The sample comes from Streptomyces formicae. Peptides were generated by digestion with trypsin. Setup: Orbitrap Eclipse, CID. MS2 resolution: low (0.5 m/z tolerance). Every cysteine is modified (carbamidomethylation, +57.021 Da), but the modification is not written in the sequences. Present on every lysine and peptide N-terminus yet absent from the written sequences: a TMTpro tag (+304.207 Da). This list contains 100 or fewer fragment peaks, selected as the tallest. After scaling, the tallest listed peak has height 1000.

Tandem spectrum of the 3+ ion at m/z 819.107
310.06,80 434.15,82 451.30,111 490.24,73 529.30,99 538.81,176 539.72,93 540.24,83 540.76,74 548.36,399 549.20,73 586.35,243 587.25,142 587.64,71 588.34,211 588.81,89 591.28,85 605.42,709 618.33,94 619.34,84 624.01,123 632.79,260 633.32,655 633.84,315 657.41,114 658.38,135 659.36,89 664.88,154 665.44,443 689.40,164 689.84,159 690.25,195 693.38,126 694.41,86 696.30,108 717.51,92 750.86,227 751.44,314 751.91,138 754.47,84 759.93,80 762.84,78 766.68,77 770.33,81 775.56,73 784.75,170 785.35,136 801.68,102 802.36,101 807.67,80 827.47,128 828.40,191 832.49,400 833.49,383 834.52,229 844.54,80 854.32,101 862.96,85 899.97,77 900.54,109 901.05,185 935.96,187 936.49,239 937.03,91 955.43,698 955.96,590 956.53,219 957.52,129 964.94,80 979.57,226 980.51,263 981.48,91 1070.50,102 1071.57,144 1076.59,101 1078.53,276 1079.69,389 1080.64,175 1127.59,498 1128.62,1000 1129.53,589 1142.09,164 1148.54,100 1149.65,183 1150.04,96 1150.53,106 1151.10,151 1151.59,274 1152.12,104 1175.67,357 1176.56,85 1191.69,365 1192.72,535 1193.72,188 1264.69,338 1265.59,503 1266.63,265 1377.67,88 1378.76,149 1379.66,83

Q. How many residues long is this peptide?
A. The peptide has 20 residues.

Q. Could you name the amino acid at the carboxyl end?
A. R, that is, arginine.

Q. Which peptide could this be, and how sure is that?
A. ELAVDFVIHGDQGLAGPWAR (high)

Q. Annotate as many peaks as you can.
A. y4+ (529.30) | y5+ +G (586.35) | y6+ +A (657.41) | y7+ +L (770.33) | y8+ +G (827.47) | y10+ +DQ (1070.50) | y11+ +G (1127.59) | y12+ +H (1264.69) | y12++ (632.79) | y13+ +I (1377.67) | y13++ (689.40) | b3+ +ELA (618.33) | b4+ +V (717.51) | b5+ +D (832.49) | b6+ +F (979.57) | b6++ (490.24) | b7+ +V (1078.53) | b8+ +I (1191.69) | b9++ +H (664.88) | b10++ +G (693.38) | b11++ +D (750.86) | b14++ +QGL (899.97) | y9+ or y18++ (955.43)